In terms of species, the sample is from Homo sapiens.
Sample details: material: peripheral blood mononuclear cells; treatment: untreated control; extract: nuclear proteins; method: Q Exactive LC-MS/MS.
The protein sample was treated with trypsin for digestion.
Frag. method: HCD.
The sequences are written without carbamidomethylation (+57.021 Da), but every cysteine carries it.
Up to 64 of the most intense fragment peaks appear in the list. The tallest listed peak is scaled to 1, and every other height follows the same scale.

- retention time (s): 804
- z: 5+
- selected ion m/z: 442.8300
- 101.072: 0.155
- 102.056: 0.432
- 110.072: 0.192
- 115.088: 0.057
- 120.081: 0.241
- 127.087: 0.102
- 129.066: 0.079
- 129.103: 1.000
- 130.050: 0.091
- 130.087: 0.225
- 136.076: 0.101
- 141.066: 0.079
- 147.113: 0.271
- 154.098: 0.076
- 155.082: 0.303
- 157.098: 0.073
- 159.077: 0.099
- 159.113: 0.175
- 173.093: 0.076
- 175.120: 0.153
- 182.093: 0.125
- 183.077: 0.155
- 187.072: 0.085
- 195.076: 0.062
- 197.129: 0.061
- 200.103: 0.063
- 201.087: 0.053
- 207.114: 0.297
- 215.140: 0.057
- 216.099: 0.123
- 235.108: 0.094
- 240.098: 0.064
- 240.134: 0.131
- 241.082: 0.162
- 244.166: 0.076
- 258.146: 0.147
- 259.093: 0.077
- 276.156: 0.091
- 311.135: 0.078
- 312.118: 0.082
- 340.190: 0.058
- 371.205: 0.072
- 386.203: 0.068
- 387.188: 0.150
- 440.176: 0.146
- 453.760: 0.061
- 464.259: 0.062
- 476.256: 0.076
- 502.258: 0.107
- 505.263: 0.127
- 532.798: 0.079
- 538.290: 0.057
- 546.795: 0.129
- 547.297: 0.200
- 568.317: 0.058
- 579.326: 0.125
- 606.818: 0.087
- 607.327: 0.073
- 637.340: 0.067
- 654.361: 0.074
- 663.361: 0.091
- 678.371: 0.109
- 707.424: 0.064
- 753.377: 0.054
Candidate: QAEEIGEKLHRTELATQEK
ID confidence: 90%
Modifications: none; Chemical formula: C93H156N28O34; Precursor mass error: -9.1 ppm; Intensity explained: 49%; Taxon: Homo sapiens; Residues the ladder does not order: Q1-A2, E3-I5, G6-K8, R11-A15, T16-Q17
Peak identities: 129.103: y1-H2O; 102.056: imm(E); 147.113: y1; 130.087: y1-NH3; 547.297: y14^3; 110.072: imm(H); 101.072: a1; 183.077: b2-NH3; 387.188: y3-NH3; 258.146: y2-H2O; 440.176: b4-H2O; 505.263: y4; 182.093: b2-H2O; 663.361: y11^2; 276.156: y2; 606.818: y10^2; 312.118: b3-NH3; 311.135: b3-H2O; 654.361: y11-H2O^2; 386.203: y3-H2O; 637.340: b11-H2O^2; 200.103: b2; 538.290: y9^2